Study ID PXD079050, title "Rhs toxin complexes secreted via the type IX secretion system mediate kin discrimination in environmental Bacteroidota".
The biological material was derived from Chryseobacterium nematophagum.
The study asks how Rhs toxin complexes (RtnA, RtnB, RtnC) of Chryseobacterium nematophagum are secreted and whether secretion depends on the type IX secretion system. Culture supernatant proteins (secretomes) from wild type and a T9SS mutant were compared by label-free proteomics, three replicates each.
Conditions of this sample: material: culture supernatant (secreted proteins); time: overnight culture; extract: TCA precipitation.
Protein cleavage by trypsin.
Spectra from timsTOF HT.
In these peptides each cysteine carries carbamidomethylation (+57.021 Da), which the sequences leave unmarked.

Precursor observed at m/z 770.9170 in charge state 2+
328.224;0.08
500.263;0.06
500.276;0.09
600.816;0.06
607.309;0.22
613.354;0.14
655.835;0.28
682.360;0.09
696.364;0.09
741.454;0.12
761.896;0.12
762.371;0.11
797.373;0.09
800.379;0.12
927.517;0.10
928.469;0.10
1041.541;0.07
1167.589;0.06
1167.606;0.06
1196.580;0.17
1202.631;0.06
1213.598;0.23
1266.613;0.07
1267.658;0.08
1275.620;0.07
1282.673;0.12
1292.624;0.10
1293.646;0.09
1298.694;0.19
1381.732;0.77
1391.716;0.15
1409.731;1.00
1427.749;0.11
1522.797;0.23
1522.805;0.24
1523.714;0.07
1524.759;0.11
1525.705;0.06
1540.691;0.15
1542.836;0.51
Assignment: IEKELKGEGDNPVL, probability 0.99
Calculated monoisotopic mass: 1539.8144 Da; Matched intensity: 61%; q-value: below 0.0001; Source protein: Ribosome-binding factor A (rbfA, A0A3M7TGP9); Position in protein: 106-119; Organism: Chryseobacterium nematophagum
Peak assignments: y3 +PVL at 328.224; y8 at 800.379; y9 +K at 928.469; y12 +KEL at 1298.694; y13 +E at 1427.749; b4 at 500.276; b5 +L at 613.354; b6 +K at 741.454; b8 +GE at 927.517; b11 +GDN at 1213.598; b11 2+ at 607.309; b12 2+ +P at 655.835; b13 +V at 1409.731; b11-NH3 at 1196.580; b12-NH3 at 1293.646; b13-H2O at 1391.716; b13-H2O 2+ at 696.364; a13 at 1381.732